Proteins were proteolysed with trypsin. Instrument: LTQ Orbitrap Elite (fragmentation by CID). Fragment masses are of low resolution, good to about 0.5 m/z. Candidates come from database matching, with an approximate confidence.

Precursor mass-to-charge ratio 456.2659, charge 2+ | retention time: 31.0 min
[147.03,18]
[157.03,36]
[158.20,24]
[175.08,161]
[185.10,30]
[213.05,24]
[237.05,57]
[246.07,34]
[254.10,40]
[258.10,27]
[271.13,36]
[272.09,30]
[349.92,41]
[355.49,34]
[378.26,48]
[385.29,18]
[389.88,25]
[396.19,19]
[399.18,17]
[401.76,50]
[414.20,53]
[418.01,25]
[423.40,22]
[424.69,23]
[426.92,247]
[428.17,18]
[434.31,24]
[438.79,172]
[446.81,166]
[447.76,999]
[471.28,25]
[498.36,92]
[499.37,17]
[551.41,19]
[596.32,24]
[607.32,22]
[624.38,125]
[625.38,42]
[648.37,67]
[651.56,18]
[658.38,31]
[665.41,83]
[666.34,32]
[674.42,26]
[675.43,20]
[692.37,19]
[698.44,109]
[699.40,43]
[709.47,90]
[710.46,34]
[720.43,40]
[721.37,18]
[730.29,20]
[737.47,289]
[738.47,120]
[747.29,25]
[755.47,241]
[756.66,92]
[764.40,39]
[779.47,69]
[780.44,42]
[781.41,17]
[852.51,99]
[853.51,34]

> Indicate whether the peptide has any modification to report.
Yes, as follows: carbamidomethylation on C3.

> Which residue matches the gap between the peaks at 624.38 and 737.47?
It works out to 113.09, which fits leucine or isoleucine (L/I) (residue mass 113.08).

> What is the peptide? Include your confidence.
1) RPC(+57.02)PLLR (prob. 99%)

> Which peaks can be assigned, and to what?
175.08: y1; 271.13: y2-NH3; 378.26: y6^2; 396.19: b3-H2O; 414.20: b3; 498.36: y4; 499.37: y4 13C; 607.32: b5-NH3; 624.38: b5; 625.38: b5 13C; 658.38: y5; 709.47: a6; 720.43: b6-NH3; 721.37: b6-NH3 13C; 737.47: b6; 755.47: y6; 756.66: y6 13C